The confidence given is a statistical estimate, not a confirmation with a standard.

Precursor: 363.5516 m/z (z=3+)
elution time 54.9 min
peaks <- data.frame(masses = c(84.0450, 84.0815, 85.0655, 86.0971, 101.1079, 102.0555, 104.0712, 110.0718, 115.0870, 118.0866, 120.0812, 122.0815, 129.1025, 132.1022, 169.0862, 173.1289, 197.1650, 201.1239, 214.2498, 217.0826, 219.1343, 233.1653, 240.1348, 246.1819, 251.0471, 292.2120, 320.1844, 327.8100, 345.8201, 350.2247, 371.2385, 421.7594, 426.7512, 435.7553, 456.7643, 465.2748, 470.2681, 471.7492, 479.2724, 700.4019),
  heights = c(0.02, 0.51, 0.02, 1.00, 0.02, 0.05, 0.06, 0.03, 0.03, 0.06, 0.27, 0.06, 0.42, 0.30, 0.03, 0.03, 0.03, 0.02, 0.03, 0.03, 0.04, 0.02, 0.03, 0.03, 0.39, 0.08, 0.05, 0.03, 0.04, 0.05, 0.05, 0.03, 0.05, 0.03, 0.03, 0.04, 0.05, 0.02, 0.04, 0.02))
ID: KELERLTSL, 90%
Formula: C47H85N13O16
Calculated mass: 1087.6237 Da
Mass error: +8.5 ppm
Bonds covered: 3 of 8
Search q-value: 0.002
Observed mass: 1087.633 Da
Labelled peaks:
y1 132.1022
y2 219.1343
y3 320.1844
b7++ 435.7553
b8++ 479.2724
y2-H2O 201.1239
y6-H2O 700.4019
b2-H2O 240.1348
b7-H2O++ 426.7512
b8-H2O++ 470.2681
a1 101.1079
internal-RLT 371.2385
imm E-H2O 84.0450
imm K-NH3 84.0815
imm L/I 86.0971
imm E 102.0555

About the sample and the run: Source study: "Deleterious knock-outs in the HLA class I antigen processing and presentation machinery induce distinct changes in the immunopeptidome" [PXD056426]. The sample derives from Homo sapiens. Sample details: strain: HAP1; material: cultured cells; extract: HLA class I immunopeptides (W6/32 immunoprecipitation). Protease treatment was omitted before the peptides were measured. The instrument in this experiment was Q Exactive HF; ions were fragmented by HCD.